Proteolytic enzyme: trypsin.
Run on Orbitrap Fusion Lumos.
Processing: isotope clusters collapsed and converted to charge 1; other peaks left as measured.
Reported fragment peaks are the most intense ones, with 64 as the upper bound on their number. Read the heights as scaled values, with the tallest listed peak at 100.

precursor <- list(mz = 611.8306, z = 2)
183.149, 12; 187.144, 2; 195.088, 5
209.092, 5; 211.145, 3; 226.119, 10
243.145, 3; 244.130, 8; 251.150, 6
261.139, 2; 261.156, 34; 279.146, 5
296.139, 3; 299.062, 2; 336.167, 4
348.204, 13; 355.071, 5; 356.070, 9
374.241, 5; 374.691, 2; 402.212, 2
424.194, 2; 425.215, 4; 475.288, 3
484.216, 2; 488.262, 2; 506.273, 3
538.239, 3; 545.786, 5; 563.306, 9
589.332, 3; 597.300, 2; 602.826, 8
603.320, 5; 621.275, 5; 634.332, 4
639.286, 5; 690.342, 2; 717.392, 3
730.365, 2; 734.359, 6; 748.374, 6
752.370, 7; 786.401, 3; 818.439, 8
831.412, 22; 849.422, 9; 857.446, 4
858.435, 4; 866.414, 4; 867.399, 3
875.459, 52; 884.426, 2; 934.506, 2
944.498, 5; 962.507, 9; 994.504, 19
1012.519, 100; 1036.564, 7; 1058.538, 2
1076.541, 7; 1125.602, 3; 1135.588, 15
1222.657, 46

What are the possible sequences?
1. PLHGTQNTINK (prob. 99%)

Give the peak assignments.
183.149	a2
195.088	int(HG)
211.145	b2
243.145	y2-H2O
244.130	y2-NH3
251.150	int(LH)
261.156	y2
348.204	b3
374.241	y3
374.691	b7²⁺
424.194	int(HGTQ)
425.215	b8²⁺
475.288	y4
488.262	b5-H2O
506.273	b5
563.306	y10²⁺
589.332	y5
602.826	parent-H2O²⁺
603.320	parent-NH3²⁺
634.332	b6
717.392	y6
730.365	b7-H2O
748.374	b7
818.439	y7
831.412	b8-H2O
849.422	b8
857.446	y8-H2O
858.435	y8-NH3
875.459	y8
934.506	a9
944.498	b9-H2O
962.507	b9
994.504	y9-H2O
1012.519	y9
1058.538	b10-H2O
1076.541	b10
1125.602	y10
1222.657	parent

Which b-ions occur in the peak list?
b2, b3, b5, b6, b7, b8, b9 and b10.